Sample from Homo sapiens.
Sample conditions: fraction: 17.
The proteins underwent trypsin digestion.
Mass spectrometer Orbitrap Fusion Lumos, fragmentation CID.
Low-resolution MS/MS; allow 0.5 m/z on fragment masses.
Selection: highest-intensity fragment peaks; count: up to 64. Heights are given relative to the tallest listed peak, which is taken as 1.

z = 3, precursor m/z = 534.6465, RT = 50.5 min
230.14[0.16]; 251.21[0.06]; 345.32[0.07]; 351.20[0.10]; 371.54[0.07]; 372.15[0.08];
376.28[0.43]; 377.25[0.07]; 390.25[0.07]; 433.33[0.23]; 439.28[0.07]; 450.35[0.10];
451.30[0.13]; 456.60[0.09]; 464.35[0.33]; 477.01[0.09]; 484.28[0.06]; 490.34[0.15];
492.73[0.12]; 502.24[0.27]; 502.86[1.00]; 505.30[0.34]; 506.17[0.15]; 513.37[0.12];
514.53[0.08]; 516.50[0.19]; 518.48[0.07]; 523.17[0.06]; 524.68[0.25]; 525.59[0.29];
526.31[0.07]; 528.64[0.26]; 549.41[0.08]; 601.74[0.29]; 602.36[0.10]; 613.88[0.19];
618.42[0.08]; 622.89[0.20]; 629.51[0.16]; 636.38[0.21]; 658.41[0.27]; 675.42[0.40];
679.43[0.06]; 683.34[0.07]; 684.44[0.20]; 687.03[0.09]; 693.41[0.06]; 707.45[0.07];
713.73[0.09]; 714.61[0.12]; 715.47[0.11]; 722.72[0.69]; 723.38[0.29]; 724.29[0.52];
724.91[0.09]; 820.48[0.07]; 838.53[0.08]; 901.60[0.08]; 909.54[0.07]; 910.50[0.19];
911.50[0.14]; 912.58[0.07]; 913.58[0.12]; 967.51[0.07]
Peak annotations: b2^2 251.21, b1 345.32, b4^2 351.20, y1 376.28, y1+i 377.25, y6^2 451.30, b6^2 464.35, b7^2 492.73, y2 505.30, y2+i 506.17, precursor-H2O^3 528.64, b8^2 549.41, b9^2 613.88, y3 618.42, y9^2 629.51, y4-NH3 658.41, y4 675.42, b4-H2O 683.34, b4-NH3 684.44, y6 901.60, b6-H2O 909.54, b7-NH3 967.51
Candidate sequences:
* (tmt)-DRISPEGLEK(tmt) (firm)
Mass error: -0.8 ppm
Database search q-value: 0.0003
Protein's organism: Homo sapiens